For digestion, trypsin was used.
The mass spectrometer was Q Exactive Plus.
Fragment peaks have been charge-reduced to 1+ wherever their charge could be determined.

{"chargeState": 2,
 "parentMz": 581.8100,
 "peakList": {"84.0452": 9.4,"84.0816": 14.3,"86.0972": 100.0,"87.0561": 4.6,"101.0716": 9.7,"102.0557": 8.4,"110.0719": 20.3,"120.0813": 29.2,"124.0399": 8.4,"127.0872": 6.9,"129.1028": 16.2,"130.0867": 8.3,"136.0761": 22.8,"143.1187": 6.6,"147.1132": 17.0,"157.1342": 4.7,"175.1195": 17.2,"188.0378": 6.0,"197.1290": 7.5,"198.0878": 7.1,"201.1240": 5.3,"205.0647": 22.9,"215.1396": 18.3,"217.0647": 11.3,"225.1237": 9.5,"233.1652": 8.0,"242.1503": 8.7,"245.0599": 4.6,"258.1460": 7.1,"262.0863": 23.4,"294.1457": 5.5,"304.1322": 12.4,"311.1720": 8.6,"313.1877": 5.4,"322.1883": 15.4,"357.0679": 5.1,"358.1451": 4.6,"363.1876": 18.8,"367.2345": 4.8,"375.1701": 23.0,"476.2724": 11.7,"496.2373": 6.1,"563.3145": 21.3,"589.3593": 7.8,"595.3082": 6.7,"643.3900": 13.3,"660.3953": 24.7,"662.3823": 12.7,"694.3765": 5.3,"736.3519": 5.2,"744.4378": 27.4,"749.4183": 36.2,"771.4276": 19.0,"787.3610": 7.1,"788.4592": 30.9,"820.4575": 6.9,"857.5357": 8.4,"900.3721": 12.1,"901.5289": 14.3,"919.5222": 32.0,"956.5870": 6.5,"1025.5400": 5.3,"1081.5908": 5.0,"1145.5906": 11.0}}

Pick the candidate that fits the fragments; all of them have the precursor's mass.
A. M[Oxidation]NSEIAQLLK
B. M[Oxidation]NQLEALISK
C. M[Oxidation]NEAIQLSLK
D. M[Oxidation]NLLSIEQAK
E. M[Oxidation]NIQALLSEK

It's E: M[Oxidation]NIQALLSEK. Tally of matched b and y ions: 3 for A, 4 for B, 3 for C, 5 for D and 9 for E.

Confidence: 0.99
Explained peaks:
147.1132,y1
363.1876,y3
476.2724,y4
589.3593,y5
660.3953,y6
788.4592,y7
901.5289,y8
262.0863,b2
375.1701,b3
129.1028,y1-H2O
130.0867,y1-NH3
258.1460,y2-H2O
322.1883,y6-NH3++
771.4276,y7-NH3
198.0878,b2-CH4SO
245.0599,b2-NH3
311.1720,b3-CH4SO
358.1451,b3-NH3
313.1877,int. IQA
84.0452,imm. E-H2O
84.0816,imm. K-NH3
86.0972,imm. L/I
87.0561,imm. N
101.0716,imm. Q
102.0557,imm. E